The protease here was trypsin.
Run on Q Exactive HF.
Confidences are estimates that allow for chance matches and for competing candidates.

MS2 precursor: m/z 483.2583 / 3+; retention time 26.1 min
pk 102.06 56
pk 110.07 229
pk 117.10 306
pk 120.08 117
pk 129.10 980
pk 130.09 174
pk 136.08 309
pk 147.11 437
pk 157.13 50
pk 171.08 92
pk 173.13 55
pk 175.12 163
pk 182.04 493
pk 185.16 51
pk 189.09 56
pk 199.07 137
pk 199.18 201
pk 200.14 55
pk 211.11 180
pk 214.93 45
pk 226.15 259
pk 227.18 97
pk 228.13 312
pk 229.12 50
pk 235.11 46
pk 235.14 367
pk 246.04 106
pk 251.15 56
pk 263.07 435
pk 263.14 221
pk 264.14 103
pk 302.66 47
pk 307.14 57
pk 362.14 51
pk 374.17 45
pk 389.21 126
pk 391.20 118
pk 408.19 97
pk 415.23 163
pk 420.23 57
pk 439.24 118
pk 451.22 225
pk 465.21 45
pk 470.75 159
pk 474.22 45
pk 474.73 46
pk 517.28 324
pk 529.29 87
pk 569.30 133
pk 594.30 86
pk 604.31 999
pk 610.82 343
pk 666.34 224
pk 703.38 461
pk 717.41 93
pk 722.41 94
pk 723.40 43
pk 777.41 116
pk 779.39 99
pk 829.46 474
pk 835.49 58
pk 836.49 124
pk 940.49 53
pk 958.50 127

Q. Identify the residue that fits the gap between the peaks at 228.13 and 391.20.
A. It works out to 163.07, which fits tyrosine (Y) (residue mass 163.06).

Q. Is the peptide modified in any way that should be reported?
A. Yes - carbamidomethylation on C11.

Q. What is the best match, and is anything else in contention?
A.
* VQYVEPKPVTC(+57.02)K: 0.99

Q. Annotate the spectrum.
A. 102.06 [imm(E)] | 129.10 [y1-H2O] | 130.09 [y1-NH3] | 136.08 [imm(Y)] | 147.11 [y1] | 200.14 [a2] | 211.11 [b2-NH3] | 228.13 [b2] | 302.66 [y5^2] | 307.14 [y2] | 374.17 [b3-NH3] | 391.20 [b3] | 408.19 [y3] | 415.23 [y7^2] | 470.75 [y8-H2O^2] | 529.29 [y9^2] | 604.31 [y5] | 610.82 [y10^2] | 829.46 [y7] | 940.49 [y8-H2O] | 958.50 [y8]
Probably mixed in: DM(+15.99)VSPC(+57.02)IK (2+), giving 263.07 [b2] | 362.14 [b3] | 420.23 [y3] | 517.28 [y4] | 703.38 [y6]